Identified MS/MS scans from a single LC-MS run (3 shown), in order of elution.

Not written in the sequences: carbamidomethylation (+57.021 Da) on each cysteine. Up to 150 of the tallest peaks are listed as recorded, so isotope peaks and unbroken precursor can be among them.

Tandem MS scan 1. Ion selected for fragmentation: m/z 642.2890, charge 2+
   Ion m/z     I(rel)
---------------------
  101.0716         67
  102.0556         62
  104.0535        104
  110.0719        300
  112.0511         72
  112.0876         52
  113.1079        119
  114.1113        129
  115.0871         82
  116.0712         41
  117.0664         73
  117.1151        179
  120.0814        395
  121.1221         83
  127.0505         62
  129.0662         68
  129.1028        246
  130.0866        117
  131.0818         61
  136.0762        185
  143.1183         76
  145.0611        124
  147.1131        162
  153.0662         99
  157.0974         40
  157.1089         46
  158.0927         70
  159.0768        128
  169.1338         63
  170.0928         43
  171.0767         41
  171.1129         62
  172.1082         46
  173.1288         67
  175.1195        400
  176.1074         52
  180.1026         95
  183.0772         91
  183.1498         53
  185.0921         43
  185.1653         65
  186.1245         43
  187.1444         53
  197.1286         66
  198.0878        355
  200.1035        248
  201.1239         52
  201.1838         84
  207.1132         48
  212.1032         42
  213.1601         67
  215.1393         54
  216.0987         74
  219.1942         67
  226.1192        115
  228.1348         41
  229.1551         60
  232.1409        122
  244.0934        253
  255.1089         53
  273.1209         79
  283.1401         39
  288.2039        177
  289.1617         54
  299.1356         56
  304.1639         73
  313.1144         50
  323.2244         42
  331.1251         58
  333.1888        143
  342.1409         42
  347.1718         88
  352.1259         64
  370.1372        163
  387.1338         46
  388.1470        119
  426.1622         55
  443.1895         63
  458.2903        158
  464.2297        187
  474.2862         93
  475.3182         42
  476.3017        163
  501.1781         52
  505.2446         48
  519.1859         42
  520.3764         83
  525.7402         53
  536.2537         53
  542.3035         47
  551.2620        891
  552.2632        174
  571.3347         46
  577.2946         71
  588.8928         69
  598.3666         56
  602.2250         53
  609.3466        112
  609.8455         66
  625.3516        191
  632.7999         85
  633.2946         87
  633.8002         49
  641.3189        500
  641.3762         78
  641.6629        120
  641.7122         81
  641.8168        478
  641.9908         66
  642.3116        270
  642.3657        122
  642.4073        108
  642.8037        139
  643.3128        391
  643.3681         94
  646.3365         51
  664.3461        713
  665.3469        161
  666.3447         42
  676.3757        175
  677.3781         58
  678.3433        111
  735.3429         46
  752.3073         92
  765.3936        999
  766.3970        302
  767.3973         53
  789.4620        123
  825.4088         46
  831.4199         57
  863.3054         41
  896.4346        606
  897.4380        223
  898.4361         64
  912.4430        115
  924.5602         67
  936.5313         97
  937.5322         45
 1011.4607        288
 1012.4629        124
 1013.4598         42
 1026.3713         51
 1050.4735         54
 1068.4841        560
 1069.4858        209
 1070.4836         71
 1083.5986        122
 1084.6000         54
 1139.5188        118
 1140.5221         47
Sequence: GSAGDMTLSMTGR
Probability correct: 0.99
Calculated mass: 1282.5646 Da | Explained intensity: 48% | From protein: Coiled-coil domain-containing protein 9 (CCDC9, Q9Y3X0)
Fragment ions:
y(7) 765.3936
y(5) 551.2620
y(6) 664.3461
y(8) 896.4346
y(10) 1068.4841
y(1) 175.1195
b(3)-H2O 198.0878
y(7) 13C 766.3970
y(9) 1011.4607
int AGD 244.0934
y(8) 13C 897.4380
y(10) 13C 1069.4858
y(4) 464.2297
y(5) 13C 552.2632
b(5)-H2O 370.1372
y(6) 13C 665.3469
y(3) 333.1888
int SA 159.0768
b(2) 145.0611
y(9) 13C 1012.4629
y(2) 232.1409
b(5) 388.1470
y(11) 1139.5188
immonium M 104.0535
b(4) 273.1209
b(3) 216.0987
a(2) 117.0664
y(10) 13C2 1070.4836
y(1)-NH3 158.0927
int AG 129.0662
int LS-CO 173.1288
int AG-CO 101.0716
int TL-H2O 197.1286
y(8) 13C2 898.4361
b(2)-H2O 127.0505
int SA-CO 131.0818
int SAGD 331.1251
y(10)-H2O 1050.4735
int TL 215.1393
int TL-CO 187.1444
b(4)-H2O 255.1089
b(7)-H2O 602.2250
y(10)-H2O++ 525.7402
y(7) 13C2 767.3973
immonium R-NH3 112.0876
int LS 201.1239
b(6)-H2O 501.1781
y(6)-H2O 646.3365
y(11) 13C 1140.5221
y(1)-H2O 157.1089
y(6) 13C2 666.3447
y(9) 13C2 1013.4598
b(6) 519.1859

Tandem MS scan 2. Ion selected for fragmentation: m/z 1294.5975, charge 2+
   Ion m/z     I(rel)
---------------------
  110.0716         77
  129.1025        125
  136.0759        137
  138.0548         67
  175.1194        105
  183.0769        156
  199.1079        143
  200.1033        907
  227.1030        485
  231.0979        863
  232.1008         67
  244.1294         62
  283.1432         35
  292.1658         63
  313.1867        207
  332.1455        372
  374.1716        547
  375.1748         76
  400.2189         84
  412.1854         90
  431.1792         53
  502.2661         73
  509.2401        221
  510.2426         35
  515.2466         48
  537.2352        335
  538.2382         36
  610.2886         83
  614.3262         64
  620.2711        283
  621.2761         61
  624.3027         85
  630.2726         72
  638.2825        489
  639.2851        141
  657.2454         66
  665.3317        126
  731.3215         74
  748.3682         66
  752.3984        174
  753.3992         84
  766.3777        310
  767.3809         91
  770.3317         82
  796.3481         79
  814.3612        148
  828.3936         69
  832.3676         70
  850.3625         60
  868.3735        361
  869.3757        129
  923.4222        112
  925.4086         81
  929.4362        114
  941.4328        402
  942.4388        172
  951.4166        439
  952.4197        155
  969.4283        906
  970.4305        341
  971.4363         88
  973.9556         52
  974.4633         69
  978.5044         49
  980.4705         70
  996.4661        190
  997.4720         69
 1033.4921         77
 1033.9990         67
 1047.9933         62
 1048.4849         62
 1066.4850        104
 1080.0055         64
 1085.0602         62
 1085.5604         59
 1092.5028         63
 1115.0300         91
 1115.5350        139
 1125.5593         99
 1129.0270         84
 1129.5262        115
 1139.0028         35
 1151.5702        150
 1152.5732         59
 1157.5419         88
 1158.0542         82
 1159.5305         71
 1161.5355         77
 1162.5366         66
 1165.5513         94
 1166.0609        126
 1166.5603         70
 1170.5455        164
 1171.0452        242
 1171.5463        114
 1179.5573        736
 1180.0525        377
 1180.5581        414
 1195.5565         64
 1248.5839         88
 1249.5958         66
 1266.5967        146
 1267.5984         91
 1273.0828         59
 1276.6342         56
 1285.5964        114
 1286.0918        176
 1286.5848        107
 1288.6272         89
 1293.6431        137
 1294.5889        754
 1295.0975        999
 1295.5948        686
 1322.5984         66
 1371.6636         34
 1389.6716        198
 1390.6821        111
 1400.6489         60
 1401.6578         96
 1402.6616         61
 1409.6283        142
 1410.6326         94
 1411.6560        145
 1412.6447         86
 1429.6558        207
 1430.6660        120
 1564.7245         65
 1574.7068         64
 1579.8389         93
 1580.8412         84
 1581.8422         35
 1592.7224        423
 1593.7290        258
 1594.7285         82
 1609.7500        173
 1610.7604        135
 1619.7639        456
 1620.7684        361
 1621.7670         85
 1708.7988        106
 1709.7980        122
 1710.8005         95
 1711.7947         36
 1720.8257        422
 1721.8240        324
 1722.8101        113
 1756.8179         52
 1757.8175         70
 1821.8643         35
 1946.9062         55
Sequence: AQISDDTTHPISYYKPEFYTPD
Probability correct: 0.99
Calculated mass: 2587.1755 Da | Explained intensity: 76% | From protein: Glutathione hydrolase 1 proenzyme (GGT1, P19440)
Fragment ions:
precursor++ 13C 1295.0975
b(2) 200.1033
b(9) 969.4283
y(2) 231.0979
precursor++ 1294.5889
b(11) 1179.5573
precursor++ 13C2 1295.5948
int PEF 374.1716
int PEFYT 638.2825
int PE 227.1030
y(13) 1619.7639
b(9)-H2O 951.4166
b(14) 1592.7224
b(15) 1720.8257
b(11) 13C 1180.5581
a(9) 941.4328
y(3) 332.1455
y(7) 868.3735
y(13) 13C 1620.7684
b(9) 13C 970.4305
int PEFY 537.2352
b(15) 13C 1721.8240
b(14) 13C 1593.7290
b(20)-H2O++ 13C 1171.0452
int FYTP 509.2401
b(3) 313.1867
b(13) 1429.6558
y(8) 996.4661
precursor-H2O++ 13C 1286.0918
int PISYYK 752.3984
a(9) 13C 942.4388
b(20)-H2O++ 1170.5455
b(2)-NH3 183.0769
b(9)-H2O 13C 952.4197
a(11) 1151.5702
b(8)-H2O 814.3612
b(12) 1266.5967
b(13)-H2O 1411.6560
int TP 199.1079
y(11) 1409.6283
int PEFYT 13C 639.2851
immonium Y 136.0759
y(7) 13C 869.3757
b(13) 13C 1430.6660
b(19)++ 13C 1129.5262
y(15)++ 929.4362
b(20)-H2O++ 13C2 1171.5463
precursor-H2O++ 1285.5964
precursor-H2O++ 13C2 1286.5848
b(10) 1066.4850
a(13) 1401.6578
y(11) 13C 1410.6326
b(12) 13C 1267.5984
int FYT 412.1854
b(12)-H2O 1248.5839
b(9) 13C2 971.4363
y(13) 13C2 1621.7670
int PISYY 624.3027
int PISYYK 13C 753.3992
b(19)++ 1129.0270
b(4) 400.2189
b(14) 13C2 1594.7285
immonium H 110.0716
int PEF 13C 375.1748
b(7) 731.3215
int KPEF 502.2661
b(6) 630.2726
y(9) 1159.5305
b(8) 832.3676
y(14) 13C 1757.8175
y(8) 13C 997.4720
b(17)++ 13C 974.4633
y(2) 13C 232.1008
b(12)-H2O 13C 1249.5958
y(10) 1322.5984
a(14) 1564.7245
b(14)-H2O 1574.7068
int YK 292.1658
a(13) 13C 1402.6616
y(7)-H2O 850.3625
a(11) 13C 1152.5732
b(17) 1946.9062
int ISDD 431.1792
y(14) 1756.8179
b(17)++ 973.9556
b(5) 515.2466
int PEFY 13C 538.2382
int FYTP 13C 510.2426

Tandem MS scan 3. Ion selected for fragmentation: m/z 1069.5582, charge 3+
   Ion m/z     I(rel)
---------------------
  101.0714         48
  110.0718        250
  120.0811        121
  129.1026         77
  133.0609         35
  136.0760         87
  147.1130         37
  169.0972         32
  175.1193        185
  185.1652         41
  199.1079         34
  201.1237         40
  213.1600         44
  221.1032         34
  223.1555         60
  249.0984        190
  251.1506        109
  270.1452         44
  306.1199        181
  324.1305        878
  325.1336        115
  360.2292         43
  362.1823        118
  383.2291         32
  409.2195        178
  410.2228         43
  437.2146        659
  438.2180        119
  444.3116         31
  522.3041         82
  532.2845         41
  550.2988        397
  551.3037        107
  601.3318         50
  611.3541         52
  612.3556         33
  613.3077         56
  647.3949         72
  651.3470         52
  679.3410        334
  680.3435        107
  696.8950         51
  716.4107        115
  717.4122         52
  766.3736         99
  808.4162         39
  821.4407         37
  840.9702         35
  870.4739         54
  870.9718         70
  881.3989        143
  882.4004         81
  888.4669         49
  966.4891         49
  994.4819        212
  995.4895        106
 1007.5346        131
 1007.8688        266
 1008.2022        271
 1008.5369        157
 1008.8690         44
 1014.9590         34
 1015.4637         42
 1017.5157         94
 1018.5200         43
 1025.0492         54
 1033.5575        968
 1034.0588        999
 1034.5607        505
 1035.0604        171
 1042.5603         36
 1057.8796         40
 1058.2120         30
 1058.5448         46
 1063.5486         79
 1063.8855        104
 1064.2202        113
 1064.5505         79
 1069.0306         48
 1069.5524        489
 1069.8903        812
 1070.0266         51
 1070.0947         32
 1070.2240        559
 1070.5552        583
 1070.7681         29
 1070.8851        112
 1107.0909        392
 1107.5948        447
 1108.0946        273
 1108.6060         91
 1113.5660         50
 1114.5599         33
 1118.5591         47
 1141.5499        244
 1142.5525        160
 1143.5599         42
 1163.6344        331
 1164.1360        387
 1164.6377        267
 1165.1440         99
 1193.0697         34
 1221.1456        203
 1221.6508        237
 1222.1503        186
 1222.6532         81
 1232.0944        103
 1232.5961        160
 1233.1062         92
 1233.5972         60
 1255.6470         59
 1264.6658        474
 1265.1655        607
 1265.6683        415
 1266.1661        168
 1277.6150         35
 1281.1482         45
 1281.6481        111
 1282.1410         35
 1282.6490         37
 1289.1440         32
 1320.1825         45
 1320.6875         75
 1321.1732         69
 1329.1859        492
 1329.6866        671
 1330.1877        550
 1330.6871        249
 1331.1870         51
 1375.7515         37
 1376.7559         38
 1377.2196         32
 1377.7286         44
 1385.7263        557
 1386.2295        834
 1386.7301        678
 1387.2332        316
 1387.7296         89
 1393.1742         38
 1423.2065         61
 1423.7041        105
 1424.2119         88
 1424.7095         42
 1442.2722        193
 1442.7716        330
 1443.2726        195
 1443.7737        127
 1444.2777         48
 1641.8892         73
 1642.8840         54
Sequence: GEHLLESDLFPTSTSLSPFYLRPPSFLR
Probability correct: 0.99
Calculated mass: 3205.6448 Da | Explained intensity: 86% | From protein: Alpha-crystallin B chain (CRYAB, P02511)
Fragment ions:
y(18)++ 13C 1034.0588
y(18)++ 1033.5575
b(3) 324.1305
y(24)++ 13C 1386.2295
precursor+++ 13C 1069.8903
y(24)++ 13C2 1386.7301
y(23)++ 13C 1329.6866
b(4) 437.2146
y(22)++ 13C 1265.1655
precursor+++ 13C3 1070.5552
precursor+++ 13C2 1070.2240
y(24)++ 1385.7263
y(23)++ 13C2 1330.1877
y(18)++ 13C2 1034.5607
y(23)++ 1329.1859
precursor+++ 1069.5524
y(22)++ 1264.6658
y(19)++ 13C 1107.5948
y(22)++ 13C2 1265.6683
b(5) 550.2988
y(19)++ 1107.0909
y(20)++ 13C 1164.1360
b(6) 679.3410
y(20)++ 1163.6344
y(25)++ 13C 1442.7716
y(24)++ 13C3 1387.2332
y(19)++ 13C2 1108.0946
y(26)+++ 13C2 1008.2022
y(20)++ 13C2 1164.6377
y(26)+++ 13C 1007.8688
immonium H 110.0718
y(23)++ 13C3 1330.6871
b(10) 1141.5499
y(21)++ 13C 1221.6508
b(9) 994.4819
y(21)++ 1221.1456
y(25)++ 13C2 1443.2726
y(25)++ 1442.2722
y(21)++ 13C2 1222.1503
y(1) 175.1193
b(3)-H2O 306.1199
a(4) 409.2195
y(18)++ 13C3 1035.0604
y(22)++ 13C3 1266.1661
b(10) 13C 1142.5525
y(26)+++ 13C3 1008.5369
b(8) 881.3989
y(26)+++ 1007.5346
y(25)++ 13C3 1443.7737
immonium F 120.0811
b(4) 13C 438.2180
b(3) 13C 325.1336
y(6) 716.4107
precursor-H2O+++ 13C2 1064.2202
int HL 251.1506
b(5) 13C 551.3037
b(6) 13C 680.3435
b(9) 13C 995.4895
precursor-H2O+++ 13C 1063.8855
y(20)++ 13C3 1165.1440
b(7) 766.3736
y(19)++ 13C3 1108.6060
immonium Y 136.0760
y(4) 522.3041
y(21)++ 13C3 1222.6532
b(8) 13C 882.4004
precursor-H2O+++ 13C3 1064.5505
precursor-H2O+++ 1063.5486
y(23)-H2O++ 13C 1320.6875
int HL-CO 223.1555
y(18)-NH3++ 1025.0492
a(6) 651.3470
y(6) 13C 717.4122
y(11)++ 696.8950
a(10) 1113.5660
a(9) 966.4891
y(23)-H2O++ 1320.1825
y(24)-NH3++ 13C 1377.7286
a(4) 13C 410.2228
b(10) 13C2 1143.5599
b(5)-H2O 532.2845
int SL 201.1237
y(11)-NH3 13C 1376.7559
y(11)-NH3 1375.7515
int PT 199.1079
a(10) 13C 1114.5599
y(24)-NH3++ 1377.2196

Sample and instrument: Taxonomy: Homo sapiens. The sample: material: kidney tissue; method: LC-MS/MS, Q Exactive HF. Fragmentation: HCD.